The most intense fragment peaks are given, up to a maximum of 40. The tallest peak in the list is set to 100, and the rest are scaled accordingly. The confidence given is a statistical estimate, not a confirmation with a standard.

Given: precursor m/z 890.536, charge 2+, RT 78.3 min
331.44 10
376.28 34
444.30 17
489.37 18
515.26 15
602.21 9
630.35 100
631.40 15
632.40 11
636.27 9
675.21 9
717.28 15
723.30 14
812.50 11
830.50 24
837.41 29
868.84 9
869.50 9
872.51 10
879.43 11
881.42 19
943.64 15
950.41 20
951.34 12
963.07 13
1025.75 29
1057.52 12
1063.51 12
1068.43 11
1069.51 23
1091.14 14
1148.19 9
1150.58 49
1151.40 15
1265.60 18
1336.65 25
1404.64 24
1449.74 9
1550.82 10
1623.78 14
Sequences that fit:
  (tmt)-TIADSLINSFLK(tmt), probability 99%
Molecular formula: C76[13C]8H140N16[15N]2O23 | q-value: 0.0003 | Protein match: Kinesin-like protein KIF14 (KIF14, Q15058) | Taxon: Homo sapiens | Precursor neutral mass: 1779.057 Da | Order not fixed by the main ion series: none
Ion assignments: y1 at 376.28, b2 at 444.30, y2 at 489.37, b3 at 515.26, a4 at 602.21, b4 at 630.35, b4 iso1 at 631.40, y3 at 636.27, b5 at 717.28, y4 at 723.30, b6-H2O at 812.50, b6 at 830.50, y5 at 837.41, prec-H2O++ at 881.42, b7 at 943.64, y6 at 950.41, y6 iso1 at 951.34, b8 at 1057.52, y7 at 1063.51, y8 at 1150.58, y8 iso1 at 1151.40, y9 at 1265.60, y10 at 1336.65, b11 at 1404.64, y11 at 1449.74

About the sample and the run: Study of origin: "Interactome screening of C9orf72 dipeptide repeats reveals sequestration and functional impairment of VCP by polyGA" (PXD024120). The sample comes from Homo sapiens. Enzyme used for proteolysis: trypsin. Note that the data were acquired on Orbitrap Fusion Lumos with CID fragmentation. Fragment masses are of low resolution, good to about 0.5 m/z.